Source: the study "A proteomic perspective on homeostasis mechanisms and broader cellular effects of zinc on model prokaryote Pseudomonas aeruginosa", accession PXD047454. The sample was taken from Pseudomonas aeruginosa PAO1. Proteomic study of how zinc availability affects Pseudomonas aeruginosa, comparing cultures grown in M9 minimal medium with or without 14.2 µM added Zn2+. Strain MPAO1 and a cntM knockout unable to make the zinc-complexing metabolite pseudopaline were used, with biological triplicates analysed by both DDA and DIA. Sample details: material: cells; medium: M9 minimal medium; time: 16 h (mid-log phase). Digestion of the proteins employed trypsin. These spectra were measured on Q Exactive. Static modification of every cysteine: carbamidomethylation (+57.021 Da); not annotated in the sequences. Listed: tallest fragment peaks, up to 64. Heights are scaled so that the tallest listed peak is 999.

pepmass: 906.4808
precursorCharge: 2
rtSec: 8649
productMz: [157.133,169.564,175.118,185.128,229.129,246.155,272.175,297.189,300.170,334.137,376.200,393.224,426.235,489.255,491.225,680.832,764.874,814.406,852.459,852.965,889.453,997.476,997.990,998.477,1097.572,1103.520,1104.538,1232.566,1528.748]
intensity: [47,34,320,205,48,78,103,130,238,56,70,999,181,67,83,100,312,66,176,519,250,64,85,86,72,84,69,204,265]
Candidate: LAVPAKEWDDVVWQR
Chance of being right: 90%
PTMs: none | Molecular formula: C84H126N22O23 | Monoisotopic mass: 1810.9366 Da | Error: +5.8 ppm | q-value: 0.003 | Observed mass: 1810.947 Da | Order not fixed by the main ion series: L1-A2, P4-A5, W8-V12, W13-Q14
Peak labels:
- 175.118: y1
- 489.255: y3
- 1103.520: y8
- 1232.566: y9
- 680.832: y10++
- 1528.748: y12
- 764.874: y12++
- 814.406: y13++
- 185.128: b2
- 157.133: a2
- 297.189: int(PAK)
- 426.235: int(PAKE)